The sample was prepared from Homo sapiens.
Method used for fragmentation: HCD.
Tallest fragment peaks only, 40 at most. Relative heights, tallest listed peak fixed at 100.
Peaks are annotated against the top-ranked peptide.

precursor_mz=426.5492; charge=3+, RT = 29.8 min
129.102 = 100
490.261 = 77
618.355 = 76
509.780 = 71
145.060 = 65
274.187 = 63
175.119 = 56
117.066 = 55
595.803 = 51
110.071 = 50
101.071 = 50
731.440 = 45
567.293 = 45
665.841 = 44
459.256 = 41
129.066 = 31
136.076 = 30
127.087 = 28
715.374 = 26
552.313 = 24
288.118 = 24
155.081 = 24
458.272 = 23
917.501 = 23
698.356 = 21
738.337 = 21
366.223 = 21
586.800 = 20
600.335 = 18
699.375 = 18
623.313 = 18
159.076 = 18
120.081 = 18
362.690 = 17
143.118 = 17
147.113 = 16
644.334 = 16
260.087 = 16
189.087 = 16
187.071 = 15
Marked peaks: 175.12 (y1), 274.19 (y2), 490.26 (y4), 618.36 (y5), 731.44 (y6), 366.22 (y6^2), 917.50 (y8), 459.26 (y8^2), 509.78 (y9^2), 567.29 (y10^2), 595.80 (y11^2), 145.06 (b2), 260.09 (b3), 586.80 (y11-H2O^2), 117.07 (a2), 159.08 (internal TG), 187.07 (internal GE), 288.12 (internal TGE)
Leading candidate: SGDTGEIKSEVR
Match confidence: secure
Molecular formula: C51H88N16O22; Monoisotopic mass: 1276.6259 Da; Intensity explained: 55%; Bond coverage: 9 of 11; Protein's organism: Homo sapiens; Neutral mass: 1276.626 Da; Order taken from the database: G5-E6, S9-E10